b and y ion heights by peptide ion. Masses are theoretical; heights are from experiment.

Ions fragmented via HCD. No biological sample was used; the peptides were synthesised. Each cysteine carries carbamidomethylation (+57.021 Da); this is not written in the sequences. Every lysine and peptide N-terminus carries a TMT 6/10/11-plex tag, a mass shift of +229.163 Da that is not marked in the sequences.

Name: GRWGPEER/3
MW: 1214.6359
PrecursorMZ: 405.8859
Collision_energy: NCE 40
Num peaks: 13
175.119 999 y1
222.150 170 b2²⁺
265.632 100 y4²⁺
287.192 140 b1
304.162 470 y2
343.700 240 b4²⁺
392.227 40 b5²⁺
433.204 190 y3
456.748 110 b6²⁺
521.269 40 b7²⁺
530.257 340 y4
587.278 350 y5
773.358 150 y6

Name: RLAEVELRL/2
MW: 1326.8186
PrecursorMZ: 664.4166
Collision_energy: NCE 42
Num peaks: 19
132.102 60 y1
288.203 999 y2
350.221 270 b4²⁺
386.271 310 b1
399.755 80 b5²⁺
401.287 709 y3
464.277 569 b6²⁺
499.355 30 b2
520.819 160 b7²⁺
530.330 100 y4
570.393 40 b3
598.869 210 b8²⁺
629.398 180 y5
699.435 330 b4
798.503 120 b5
829.478 270 y7
927.546 659 b6
942.562 230 y8
1040.630 200 b7

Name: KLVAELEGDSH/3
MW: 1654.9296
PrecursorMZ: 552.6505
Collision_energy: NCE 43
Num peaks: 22
156.077 999 y1
243.109 340 y2
294.218 170 b1²⁺
350.760 220 b2²⁺
358.136 40 y3
400.294 320 b3²⁺
415.157 50 y4
435.812 280 b4²⁺
500.334 859 b5²⁺
544.200 20 y5
556.876 230 b6²⁺
587.428 80 b1
621.397 150 b7²⁺
649.908 60 b8²⁺
657.284 20 y6
700.512 40 b2
707.421 180 b9²⁺
750.937 20 b10²⁺
799.581 50 b3
857.364 20 y8
870.618 40 b4
999.660 80 b5

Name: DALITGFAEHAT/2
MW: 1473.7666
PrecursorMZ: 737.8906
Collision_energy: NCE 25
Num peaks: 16
328.162 220 y3
345.197 30 b1
416.234 20 b2
457.204 50 y4
528.241 40 y5
529.318 50 b3
642.402 90 b4
642.843 909 b10²⁺
678.361 999 b11²⁺
732.331 40 y7
743.450 60 b5
800.472 80 b6
833.379 20 y8
947.540 70 b7
1018.577 100 b8
1147.620 340 b9

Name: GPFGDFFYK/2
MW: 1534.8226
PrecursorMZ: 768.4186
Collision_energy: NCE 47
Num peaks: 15
287.192 679 b1
376.276 509 y1
384.244 90 b2
531.313 150 b3
539.339 350 y2
588.334 140 b4
686.407 180 y3
703.361 999 b5
833.476 150 y4
850.430 150 b6
948.503 20 y5
997.498 70 b7
1005.524 30 y6
1152.593 20 y7
1249.646 20 y8

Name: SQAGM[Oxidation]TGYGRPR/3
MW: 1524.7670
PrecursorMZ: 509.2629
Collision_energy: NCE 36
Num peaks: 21
175.119 150 y1
243.151 40 y4²⁺
272.172 270 y2
317.202 80 b1
324.682 60 y5²⁺
353.193 460 y6²⁺
403.717 210 y7²⁺
428.273 10 y3
445.261 460 b2
477.235 10 y8²⁺
485.294 130 y4
516.298 250 b3
573.319 999 b4
605.293 20 y11²⁺
627.809 30 b10²⁺
648.358 100 y5
676.335 30 b11²⁺
705.379 210 y6
720.355 60 b5
806.427 110 y7
878.424 30 b7

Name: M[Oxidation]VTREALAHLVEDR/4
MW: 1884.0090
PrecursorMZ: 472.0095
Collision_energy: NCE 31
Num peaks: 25
175.119 250 y1
290.146 180 y2
316.174 50 y5²⁺
377.206 10 b1
384.704 110 y6²⁺
418.899 240 b9³⁺
419.188 300 y3
436.905 30 y11³⁺
456.594 60 b10³⁺
467.255 50 b6²⁺
476.274 20 b2
489.617 20 b11³⁺
503.611 10 y13³⁺
512.283 20 y9²⁺
518.257 829 y4
523.797 190 b7²⁺
532.631 20 b12³⁺
559.315 999 b8²⁺
570.973 30 b13³⁺
576.804 10 y10²⁺
627.845 390 b9²⁺
631.341 519 y5
684.387 20 b10²⁺
768.400 30 y6
1117.624 40 b8

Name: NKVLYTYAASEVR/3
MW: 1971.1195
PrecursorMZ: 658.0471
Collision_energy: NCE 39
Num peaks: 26
175.119 739 y1
274.187 999 y2
344.213 170 b1
351.239 480 b2²⁺
400.773 869 b3²⁺
457.315 889 b4²⁺
490.262 90 y4
538.847 500 b5²⁺
561.299 190 y5
589.371 709 b6²⁺
632.336 220 y6
670.903 490 b7²⁺
701.471 80 b2
706.421 559 b8²⁺
741.940 310 b9²⁺
785.456 110 b10²⁺
795.400 270 y7
800.539 90 b3
814.964 100 y12²⁺
849.977 80 b11²⁺
896.447 320 y8
899.511 80 b12²⁺
913.624 70 b4
1059.510 250 y9
1172.595 160 y10
1271.663 60 y11

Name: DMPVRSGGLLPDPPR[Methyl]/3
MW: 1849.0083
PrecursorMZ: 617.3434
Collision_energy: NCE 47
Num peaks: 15
189.135 969 y1
286.187 90 y2
345.197 330 b1
383.240 999 y3
414.734 20 b5²⁺
476.238 260 b2
515.271 80 b8²⁺
571.813 130 b9²⁺
573.290 50 b3
628.355 60 b10²⁺
672.359 80 b4
676.882 10 b11²⁺
734.395 70 b12²⁺
1029.535 20 b8
1142.619 20 b9

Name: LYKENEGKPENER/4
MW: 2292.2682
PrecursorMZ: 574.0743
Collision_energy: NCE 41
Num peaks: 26
175.119 999 y1
304.162 90 y2
343.254 340 b1
418.204 320 y3
432.291 130 b3²⁺
496.813 200 b4²⁺
506.318 130 b2
529.793 250 y7²⁺
547.247 50 y4
550.666 450 b8³⁺
553.834 200 b5²⁺
594.315 70 y8²⁺
596.660 50 y11³⁺
618.355 230 b6²⁺
626.031 190 b10³⁺
644.300 649 y5
646.866 110 b7²⁺
651.014 180 y12³⁺
651.336 360 y9²⁺
664.045 110 b11³⁺
707.059 440 b12³⁺
715.857 80 y10²⁺
894.486 30 y11²⁺
1058.579 70 y7
1292.725 40 b7
1301.665 40 y9